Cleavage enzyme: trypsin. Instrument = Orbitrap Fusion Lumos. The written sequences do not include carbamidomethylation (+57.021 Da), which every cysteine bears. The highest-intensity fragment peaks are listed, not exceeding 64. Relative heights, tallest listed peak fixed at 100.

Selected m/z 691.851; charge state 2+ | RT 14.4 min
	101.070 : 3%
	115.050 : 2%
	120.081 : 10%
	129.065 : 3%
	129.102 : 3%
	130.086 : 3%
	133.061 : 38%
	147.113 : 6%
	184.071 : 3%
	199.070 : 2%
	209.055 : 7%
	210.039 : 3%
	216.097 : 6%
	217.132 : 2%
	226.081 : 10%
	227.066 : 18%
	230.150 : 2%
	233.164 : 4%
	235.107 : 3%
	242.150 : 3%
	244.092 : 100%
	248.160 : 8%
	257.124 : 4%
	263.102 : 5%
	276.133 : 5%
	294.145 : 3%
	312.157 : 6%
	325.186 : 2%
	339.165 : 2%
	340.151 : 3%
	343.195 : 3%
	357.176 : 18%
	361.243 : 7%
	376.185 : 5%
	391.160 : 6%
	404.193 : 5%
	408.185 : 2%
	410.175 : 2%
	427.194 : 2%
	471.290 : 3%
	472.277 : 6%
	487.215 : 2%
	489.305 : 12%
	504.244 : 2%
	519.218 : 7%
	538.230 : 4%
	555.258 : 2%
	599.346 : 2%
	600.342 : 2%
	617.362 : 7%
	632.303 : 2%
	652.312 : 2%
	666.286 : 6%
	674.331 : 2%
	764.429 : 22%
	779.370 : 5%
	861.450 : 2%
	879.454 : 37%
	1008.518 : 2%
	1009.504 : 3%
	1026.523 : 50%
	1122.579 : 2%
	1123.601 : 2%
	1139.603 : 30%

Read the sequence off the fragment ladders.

Precursor record: m/z 691.851 | charge 2+ | neutral mass 1381.687 Da.

From the C-terminus, the y series, with water plus one proton (19.018) as its origin:
y1 147.113: +128.095 = K
y2 248.160: +101.047 = T
y3 361.243: +113.083 = L/I
y4 489.305: +128.062 = Q
y5 617.362: +128.057 = Q
y6 764.429: +147.067 = F
y7 879.454: +115.025 = D
y8 1026.523: +147.069 = F
y9 1139.603: +113.080 = L/I
End of the y ladder to MH+: 243.09 = a mass that would fit D + Q, or E + N, or G + W

b series, reading in from the N-terminus, initial value a proton (1.007):
b2 244.092: +243.085 = a mass that would fit D + Q, or E + N, or G + W
b3 357.176: +113.084 = L/I
b4 504.244: +147.068 = F

Partial sequence: {243.085}LFDFQQLTK. L = Leu or Ile.

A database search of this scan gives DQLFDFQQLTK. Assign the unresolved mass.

DQ accounts for the 243.085 gap (calc. 243.086).
Total: 1381.688 Da calculated, 1381.687 Da from the precursor.

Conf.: 99%
Fragment annotation:
| m/z | ion |
|---|---|
| 101.070 | imm(Q) |
| 120.081 | imm(F) |
| 129.102 | y1-H2O+ |
| 130.086 | y1-NH3+ |
| 147.113 | y1+ |
| 216.097 | a2+ |
| 226.081 | b2-H2O+ |
| 227.066 | b2-NH3+ |
| 230.150 | y2-H2O+ |
| 235.107 | int FD-CO |
| 242.150 | int QL |
| 244.092 | b2+ |
| 248.160 | y2+ |
| 257.124 | int QQ |
| 263.102 | int FD |
| 276.133 | int FQ |
| 325.186 | int QLT-H2O |
| 339.165 | b3-H2O+ |
| 340.151 | b3-NH3+ |
| 343.195 | int QLT |
| 357.176 | b3+ |
| 361.243 | y3+ |
| 376.185 | int LFD |
| 391.160 | int DFQ |
| 404.193 | int FQQ |
| 471.290 | y4-H2O+ |
| 472.277 | y4-NH3+ |
| 487.215 | b4-NH3+ |
| 489.305 | y4+ |
| 504.244 | b4+ |
| 519.218 | int DFQQ |
| 538.230 | int FDFQ |
| 599.346 | y5-H2O+ |
| 617.362 | y5+ |
| 764.429 | y6+ |
| 861.450 | y7-H2O+ |
| 879.454 | y7+ |
| 1008.518 | y8-H2O+ |
| 1009.504 | y8-NH3+ |
| 1026.523 | y8+ |
| 1122.579 | y9-NH3+ |
| 1139.603 | y9+ |